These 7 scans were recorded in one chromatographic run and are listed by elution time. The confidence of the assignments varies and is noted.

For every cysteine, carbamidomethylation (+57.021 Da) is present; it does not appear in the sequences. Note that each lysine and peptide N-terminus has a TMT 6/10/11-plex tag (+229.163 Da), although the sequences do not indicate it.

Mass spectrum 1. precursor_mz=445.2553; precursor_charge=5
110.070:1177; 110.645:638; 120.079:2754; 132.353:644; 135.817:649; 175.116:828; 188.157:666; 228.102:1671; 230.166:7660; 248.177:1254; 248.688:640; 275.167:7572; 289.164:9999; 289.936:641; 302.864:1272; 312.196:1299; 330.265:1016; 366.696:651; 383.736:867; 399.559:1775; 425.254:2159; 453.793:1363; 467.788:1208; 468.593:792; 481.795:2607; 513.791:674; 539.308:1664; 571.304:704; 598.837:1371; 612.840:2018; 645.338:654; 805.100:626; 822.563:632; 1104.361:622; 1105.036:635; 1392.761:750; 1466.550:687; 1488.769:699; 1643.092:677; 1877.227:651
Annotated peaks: none
Call: unidentified

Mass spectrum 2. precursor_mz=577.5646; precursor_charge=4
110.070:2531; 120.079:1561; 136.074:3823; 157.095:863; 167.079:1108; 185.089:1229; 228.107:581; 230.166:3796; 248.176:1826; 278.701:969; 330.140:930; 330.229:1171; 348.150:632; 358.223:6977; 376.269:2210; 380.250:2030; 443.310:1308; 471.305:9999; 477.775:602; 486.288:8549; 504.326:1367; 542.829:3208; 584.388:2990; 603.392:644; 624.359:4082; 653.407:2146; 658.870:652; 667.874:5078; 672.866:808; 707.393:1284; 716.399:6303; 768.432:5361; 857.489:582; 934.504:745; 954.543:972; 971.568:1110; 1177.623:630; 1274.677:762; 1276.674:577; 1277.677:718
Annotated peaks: none
Call: no confident match

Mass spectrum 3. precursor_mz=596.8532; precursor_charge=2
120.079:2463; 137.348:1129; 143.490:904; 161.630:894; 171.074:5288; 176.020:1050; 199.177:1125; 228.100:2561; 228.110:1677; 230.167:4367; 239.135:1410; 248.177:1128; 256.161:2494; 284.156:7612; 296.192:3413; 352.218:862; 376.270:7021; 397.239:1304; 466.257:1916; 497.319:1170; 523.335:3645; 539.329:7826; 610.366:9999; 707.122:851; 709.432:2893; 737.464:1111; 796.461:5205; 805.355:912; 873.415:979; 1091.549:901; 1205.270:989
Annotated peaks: none
Call: no reliable match

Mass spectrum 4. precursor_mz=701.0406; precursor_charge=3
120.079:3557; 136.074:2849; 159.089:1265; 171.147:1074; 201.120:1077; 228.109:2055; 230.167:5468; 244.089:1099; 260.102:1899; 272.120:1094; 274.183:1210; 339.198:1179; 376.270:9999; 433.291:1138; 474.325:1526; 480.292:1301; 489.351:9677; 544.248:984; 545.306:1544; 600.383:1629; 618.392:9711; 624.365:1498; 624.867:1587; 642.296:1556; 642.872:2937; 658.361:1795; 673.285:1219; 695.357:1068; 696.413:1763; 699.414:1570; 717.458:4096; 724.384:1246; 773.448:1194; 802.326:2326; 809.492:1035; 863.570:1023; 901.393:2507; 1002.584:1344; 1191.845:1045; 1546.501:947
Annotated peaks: none
Call: none found

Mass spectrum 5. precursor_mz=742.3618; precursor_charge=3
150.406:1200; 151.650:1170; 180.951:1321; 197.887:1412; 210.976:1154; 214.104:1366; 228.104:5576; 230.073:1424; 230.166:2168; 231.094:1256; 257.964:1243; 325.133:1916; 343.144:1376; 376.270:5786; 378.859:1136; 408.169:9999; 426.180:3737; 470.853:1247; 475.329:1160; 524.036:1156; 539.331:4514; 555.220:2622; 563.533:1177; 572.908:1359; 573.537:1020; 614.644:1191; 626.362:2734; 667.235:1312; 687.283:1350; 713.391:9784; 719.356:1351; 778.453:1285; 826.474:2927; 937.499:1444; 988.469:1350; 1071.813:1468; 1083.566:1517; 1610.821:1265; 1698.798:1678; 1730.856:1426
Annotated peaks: none
Call: no confident match

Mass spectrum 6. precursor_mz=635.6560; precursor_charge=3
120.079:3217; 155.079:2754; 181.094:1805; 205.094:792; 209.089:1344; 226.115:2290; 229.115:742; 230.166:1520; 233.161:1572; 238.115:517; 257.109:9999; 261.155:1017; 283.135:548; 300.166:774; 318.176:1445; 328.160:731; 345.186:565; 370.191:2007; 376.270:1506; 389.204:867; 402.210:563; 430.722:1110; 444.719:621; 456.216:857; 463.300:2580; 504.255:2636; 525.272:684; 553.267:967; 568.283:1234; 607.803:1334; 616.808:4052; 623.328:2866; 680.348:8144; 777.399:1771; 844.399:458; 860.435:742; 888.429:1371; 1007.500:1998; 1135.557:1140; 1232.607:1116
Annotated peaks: none
Call: unknown

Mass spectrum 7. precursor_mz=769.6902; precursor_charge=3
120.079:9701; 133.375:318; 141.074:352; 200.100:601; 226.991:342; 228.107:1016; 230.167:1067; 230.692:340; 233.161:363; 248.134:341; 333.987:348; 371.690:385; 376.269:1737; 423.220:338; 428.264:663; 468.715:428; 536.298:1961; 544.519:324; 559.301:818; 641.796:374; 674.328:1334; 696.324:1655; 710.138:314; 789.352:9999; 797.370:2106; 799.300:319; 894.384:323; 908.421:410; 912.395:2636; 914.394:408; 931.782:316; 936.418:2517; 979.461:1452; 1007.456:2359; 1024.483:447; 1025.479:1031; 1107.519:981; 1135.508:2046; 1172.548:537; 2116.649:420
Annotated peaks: none
Call: unassigned

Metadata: This sample is of Mus musculus origin. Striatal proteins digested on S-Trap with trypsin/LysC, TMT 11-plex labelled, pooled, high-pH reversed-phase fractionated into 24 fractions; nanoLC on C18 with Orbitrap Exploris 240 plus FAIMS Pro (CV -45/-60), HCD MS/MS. Conditions of this sample: run type: fraction series; material: striatum; mixed conditions: vehicle + L-dopa and sitagliptin + L-dopa; fraction: fraction 05. Enzyme: trypsin. Spectra were acquired by HCD fragmentation; the instrument was Orbitrap Exploris 240.